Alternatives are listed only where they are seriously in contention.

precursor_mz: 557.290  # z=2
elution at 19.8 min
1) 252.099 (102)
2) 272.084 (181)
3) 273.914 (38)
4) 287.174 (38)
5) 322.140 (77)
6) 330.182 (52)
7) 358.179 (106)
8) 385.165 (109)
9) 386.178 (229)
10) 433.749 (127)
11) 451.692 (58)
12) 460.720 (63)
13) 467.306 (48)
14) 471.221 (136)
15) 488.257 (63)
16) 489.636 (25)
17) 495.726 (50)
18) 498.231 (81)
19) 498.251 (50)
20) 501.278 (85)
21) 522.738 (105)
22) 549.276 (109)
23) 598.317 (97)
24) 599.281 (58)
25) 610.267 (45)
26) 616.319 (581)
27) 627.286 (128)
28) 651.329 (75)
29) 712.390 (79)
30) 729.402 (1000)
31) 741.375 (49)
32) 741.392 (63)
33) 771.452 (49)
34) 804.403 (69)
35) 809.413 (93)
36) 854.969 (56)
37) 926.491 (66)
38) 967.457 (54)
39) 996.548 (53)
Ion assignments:
272.084	b2
385.165	b3
488.257	y4
498.251	b4
599.281	y5-NH3
616.319	y5
729.402	y6
Peptide call: (+27.99)-NEIIQNAQR (confidence 85%)
Share of listed intensity explained: 45%
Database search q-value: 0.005
Source protein: DNA-directed RNA polymerase II subunit RPB1 (RPO21, P04050)
Organism: Saccharomyces cerevisiae
Neutral mass: 1112.565 Da
Residues whose order the peaks leave open: N1-E2, N6-R9

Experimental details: The sample was taken from Saccharomyces cerevisiae. Experimental condition: material: purified pol II–Prp40 FF4-6 complex; extract: size-exclusion enriched crosslinked peptides. Protease used: trypsin. Recorded on timsTOF SCP.